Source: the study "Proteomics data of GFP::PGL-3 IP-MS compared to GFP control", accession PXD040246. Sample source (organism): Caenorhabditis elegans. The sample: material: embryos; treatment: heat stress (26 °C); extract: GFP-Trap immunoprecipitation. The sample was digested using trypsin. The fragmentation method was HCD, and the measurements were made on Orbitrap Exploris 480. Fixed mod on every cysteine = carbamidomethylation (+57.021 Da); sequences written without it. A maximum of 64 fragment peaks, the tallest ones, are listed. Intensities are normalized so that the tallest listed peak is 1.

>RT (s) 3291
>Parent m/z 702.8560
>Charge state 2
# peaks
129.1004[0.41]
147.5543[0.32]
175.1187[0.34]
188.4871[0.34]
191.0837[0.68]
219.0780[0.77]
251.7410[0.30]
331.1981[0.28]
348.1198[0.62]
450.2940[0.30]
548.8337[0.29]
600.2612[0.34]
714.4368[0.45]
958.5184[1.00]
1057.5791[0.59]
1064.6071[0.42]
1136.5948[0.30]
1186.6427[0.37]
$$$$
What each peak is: 175.1187 = y1, 714.4368 = y6, 958.5184 = y8, 1057.5791 = y9, 1186.6427 = y10, 219.0780 = b2, 348.1198 = b3, 191.0837 = a2
Proposed sequence: M[Oxidation]AEVDEILEAIR
Chance of being right: 0.90
Runners-up: -
Modifications: oxidation on M1 | Calculated monoisotopic mass: 1403.6966 Da | Precursor mass error: +0.6 ppm | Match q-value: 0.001 | Protein: Aminotran_5 domain-containing protein (CELE_Y71H2B.5, Q9N4F1) | Residues: 477-488 | Protein's organism: Caenorhabditis elegans | Order not shown by the fragments: M1-A2, D5-E6, I7-I11